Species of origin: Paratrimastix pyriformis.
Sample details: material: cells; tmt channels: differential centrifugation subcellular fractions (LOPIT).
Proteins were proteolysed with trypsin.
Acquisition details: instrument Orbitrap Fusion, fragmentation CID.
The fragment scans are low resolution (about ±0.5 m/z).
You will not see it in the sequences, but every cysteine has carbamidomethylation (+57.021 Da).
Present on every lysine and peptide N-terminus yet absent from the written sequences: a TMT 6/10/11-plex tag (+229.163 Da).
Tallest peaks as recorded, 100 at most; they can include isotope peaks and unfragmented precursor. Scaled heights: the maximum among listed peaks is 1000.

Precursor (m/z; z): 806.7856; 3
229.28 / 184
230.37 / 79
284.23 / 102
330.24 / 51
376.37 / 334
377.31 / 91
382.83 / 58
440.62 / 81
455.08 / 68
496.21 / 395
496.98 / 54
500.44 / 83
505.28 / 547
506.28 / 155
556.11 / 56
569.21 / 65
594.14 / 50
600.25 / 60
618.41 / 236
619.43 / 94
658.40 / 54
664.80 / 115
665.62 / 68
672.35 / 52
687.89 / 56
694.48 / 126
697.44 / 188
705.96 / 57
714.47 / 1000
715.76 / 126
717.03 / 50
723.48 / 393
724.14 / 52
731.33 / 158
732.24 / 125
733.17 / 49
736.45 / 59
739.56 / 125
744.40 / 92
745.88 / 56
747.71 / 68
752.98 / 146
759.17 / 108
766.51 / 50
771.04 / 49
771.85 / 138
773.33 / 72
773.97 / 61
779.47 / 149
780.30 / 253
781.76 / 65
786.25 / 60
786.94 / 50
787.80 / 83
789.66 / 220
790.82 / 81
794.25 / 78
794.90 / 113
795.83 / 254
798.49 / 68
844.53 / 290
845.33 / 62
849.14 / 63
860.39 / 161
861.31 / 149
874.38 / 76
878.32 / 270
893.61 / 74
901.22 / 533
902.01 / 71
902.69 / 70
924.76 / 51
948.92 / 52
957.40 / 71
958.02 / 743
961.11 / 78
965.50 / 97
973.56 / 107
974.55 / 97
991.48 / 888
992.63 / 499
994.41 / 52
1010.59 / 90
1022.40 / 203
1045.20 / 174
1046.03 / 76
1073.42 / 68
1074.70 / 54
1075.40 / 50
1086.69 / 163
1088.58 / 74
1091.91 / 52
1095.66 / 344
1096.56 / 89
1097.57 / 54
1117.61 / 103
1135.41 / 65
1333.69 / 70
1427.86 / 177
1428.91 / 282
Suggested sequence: AFMNANLPN[+0.9840]ELIELLEK [high]
PTMs: deamidation on N9
Elemental formula: C104[13C]8H182N22[15N]2O32S
Precursor mass error: +2.8 ppm
Intensity explained: 48%
Bond coverage: 10 of 16
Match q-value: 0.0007
Species: Paratrimastix pyriformis
Measured neutral mass: 2417.335 Da
Residues whose order the peaks leave open: A1-N6, N9-E10
Identified fragments:
y1 376.37
y1+i 377.31
b7^2 496.21
y2 505.28
y2+i 506.28
y3 618.41
y3+i 619.43
y10^2 or b11-18^2 714.47
b11^2 723.48
y4 731.33
b12^2 780.30
b13^2 844.53
y5 or b6-18 860.39
b6 878.32
b14^2 901.22
y6 973.56
b7 991.48
b7+i 992.63
b16^2 1022.40
y7 1086.69
b8 1088.58
y10 1427.86